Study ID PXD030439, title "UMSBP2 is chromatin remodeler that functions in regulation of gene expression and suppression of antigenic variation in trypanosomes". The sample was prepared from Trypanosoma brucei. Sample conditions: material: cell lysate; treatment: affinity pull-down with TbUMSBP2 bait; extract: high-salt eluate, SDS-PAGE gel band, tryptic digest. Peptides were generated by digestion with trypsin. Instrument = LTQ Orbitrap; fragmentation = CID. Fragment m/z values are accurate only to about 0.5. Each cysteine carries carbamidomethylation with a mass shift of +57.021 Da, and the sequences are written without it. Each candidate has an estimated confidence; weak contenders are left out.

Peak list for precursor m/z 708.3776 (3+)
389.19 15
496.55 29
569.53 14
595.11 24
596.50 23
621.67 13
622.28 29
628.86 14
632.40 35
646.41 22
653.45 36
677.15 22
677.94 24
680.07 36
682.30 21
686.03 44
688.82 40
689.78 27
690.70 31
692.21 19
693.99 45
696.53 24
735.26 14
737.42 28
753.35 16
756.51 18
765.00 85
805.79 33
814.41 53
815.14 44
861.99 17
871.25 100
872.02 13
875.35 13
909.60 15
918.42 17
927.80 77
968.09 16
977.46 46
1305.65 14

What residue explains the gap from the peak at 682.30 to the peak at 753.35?
The observed gap, 71.05, agrees with the residue mass of alanine (A), 71.04.

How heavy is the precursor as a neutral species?
The m/z less the proton mass (1.00728), all multiplied by 3, is 2122.111 Da.

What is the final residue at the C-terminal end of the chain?
Arginine, R.

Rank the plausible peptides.
VAVILVSAQHDDGVSNETIR
Chance of being right: 99%

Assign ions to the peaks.
871.25 = y16++; 765.00 = y14++; 927.80 = y17++; 814.41 = y15++; 977.46 = y18++; 693.99 = b14-H2O++; 686.03 = y12++; 653.45 = b13++; 632.40 = y5+; 496.55 = b5+; 622.28 = y11++; 737.42 = b15-H2O++; 682.30 = b7+; 918.42 = b18++ or y17-H2O++; 861.99 = y16-H2O++; 753.35 = b8+; 968.09 = y18-H2O++; 389.19 = y3+; 909.60 = b18-H2O++; 1305.65 = b13+; 875.35 = y8+

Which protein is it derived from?
S-adenosylmethionine synthase (Tb06.30P15.610, Q586G3), residues 191 to 210.